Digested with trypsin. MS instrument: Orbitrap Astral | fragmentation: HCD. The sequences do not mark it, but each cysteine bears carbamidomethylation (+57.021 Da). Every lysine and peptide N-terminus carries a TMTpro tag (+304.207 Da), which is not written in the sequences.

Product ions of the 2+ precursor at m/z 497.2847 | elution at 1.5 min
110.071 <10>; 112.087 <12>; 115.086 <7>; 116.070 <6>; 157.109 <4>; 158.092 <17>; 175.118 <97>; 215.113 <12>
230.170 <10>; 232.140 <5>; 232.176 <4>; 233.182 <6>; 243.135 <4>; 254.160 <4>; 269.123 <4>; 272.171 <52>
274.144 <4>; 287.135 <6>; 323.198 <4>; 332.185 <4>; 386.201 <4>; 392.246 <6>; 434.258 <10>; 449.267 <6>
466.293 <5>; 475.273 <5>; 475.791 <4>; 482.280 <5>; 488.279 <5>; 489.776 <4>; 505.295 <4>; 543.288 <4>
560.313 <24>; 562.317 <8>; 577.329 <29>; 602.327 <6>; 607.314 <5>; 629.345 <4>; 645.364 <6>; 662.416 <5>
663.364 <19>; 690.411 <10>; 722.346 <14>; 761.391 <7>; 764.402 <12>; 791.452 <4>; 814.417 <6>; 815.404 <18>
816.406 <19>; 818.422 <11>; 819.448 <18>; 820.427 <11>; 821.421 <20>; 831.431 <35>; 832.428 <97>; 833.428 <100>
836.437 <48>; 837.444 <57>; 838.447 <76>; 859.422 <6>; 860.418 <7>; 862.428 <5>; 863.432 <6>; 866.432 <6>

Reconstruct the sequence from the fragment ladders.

The precursor ion (m/z 497.2847, charge 2+) has a neutral mass of 992.555 Da.

Reading from the C-terminal end, the y series starts at water plus a proton (19.018):
y1 175.118: +156.100 = R
y2 232.140: +57.022 = G
y? 560.313: +328.173 = a stretch that the mass alone does not identify
Last y -> MH+ (whole peptide): 433.25 = E with the terminal +304.21

The b ions, taken from the N-terminus, build up from a proton (1.007):
b1 434.258: +433.251 = E with the terminal +304.21
b2 505.295: +71.037 = A
b3 562.317: +57.022 = G
b4 663.364: +101.047 = T
b? 819.448: +156.084 = a gap consistent with R, or G + V
Spacing between the final b ion and MH+ minus water: 156.10 = R

The complement of y 232.140 lies 99.07 from b 663.364: V

The peptide comes out as EAGTVGR, calculated mass 992.558 Da.

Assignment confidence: very strong, 99%
Marked peaks: [(112.087, "imm. R-NH3"), (157.109, "y1-H2O"), (158.092, "y1-NH3"), (175.118, "y1"), (215.113, "y2-NH3"), (232.140, "y2"), (434.258, "b1"), (488.279, "precursor-H2O++"), (505.295, "b2"), (543.288, "y6-NH3"), (560.313, "y6"), (562.317, "b3"), (663.364, "b4"), (791.452, "a6"), (819.448, "b6")]